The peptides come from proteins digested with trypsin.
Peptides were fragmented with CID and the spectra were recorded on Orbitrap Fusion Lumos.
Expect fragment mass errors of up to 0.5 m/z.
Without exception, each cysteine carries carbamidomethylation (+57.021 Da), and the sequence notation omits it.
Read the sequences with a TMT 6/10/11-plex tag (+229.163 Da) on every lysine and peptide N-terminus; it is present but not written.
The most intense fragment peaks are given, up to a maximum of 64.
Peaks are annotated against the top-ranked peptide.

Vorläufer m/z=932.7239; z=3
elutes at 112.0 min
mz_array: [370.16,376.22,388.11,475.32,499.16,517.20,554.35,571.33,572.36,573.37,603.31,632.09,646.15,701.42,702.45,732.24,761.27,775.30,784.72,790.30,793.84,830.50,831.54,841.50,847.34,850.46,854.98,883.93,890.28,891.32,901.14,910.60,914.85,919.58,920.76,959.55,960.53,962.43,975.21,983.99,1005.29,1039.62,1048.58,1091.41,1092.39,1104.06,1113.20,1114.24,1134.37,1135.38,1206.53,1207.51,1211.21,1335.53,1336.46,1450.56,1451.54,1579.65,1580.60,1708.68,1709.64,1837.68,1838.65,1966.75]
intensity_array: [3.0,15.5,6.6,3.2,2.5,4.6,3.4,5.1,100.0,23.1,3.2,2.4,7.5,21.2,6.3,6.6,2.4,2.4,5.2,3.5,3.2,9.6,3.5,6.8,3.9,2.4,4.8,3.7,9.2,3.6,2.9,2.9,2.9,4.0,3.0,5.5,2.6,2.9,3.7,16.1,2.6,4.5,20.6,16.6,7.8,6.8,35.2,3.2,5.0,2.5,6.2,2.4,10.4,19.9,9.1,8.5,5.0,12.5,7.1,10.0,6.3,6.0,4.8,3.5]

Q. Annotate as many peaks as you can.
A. 376.22 (y1+ +K); 475.32 (y2+ +V); 572.36 (y3+ +P); 701.42 (y4+ +E); 830.50 (y5+ +E); 959.55 (y6+ +E); 603.31 (b3+ +EDE); 732.24 (b4+ +E); 847.34 (b5+ +D); 962.43 (b6+ +D); 1091.41 (b7+ +E); 1206.53 (b8+ +D); 1335.53 (b9+ +E); 1450.56 (b10+ +D); 1579.65 (b11+ +E); 790.30 (b11++); 1708.68 (b12+ +E); 854.98 (b12++); 1837.68 (b13+ +E); 1966.75 (b14+ +E); 983.99 (b14++); 1048.58 (b15++ +E); 1113.20 (b16++ +E); 554.35 (y3-H2O+); 1104.06 (b16-H2O++); 1211.21 (b18++ or y18-NH3++); 573.37 (y3+ isotope); 702.45 (y4+ isotope); 831.54 (y5+ isotope); 960.53 (y6+ isotope); 1092.39 (b7+ isotope); 1207.51 (b8+ isotope); 1336.46 (b9+ isotope); 1451.54 (b10+ isotope); 1580.60 (b11+ isotope); 1709.64 (b12+ isotope); 1838.65 (b13+ isotope)

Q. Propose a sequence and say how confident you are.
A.
  EDEEDDEDEDEEEEEEPVK (confidence 0.99)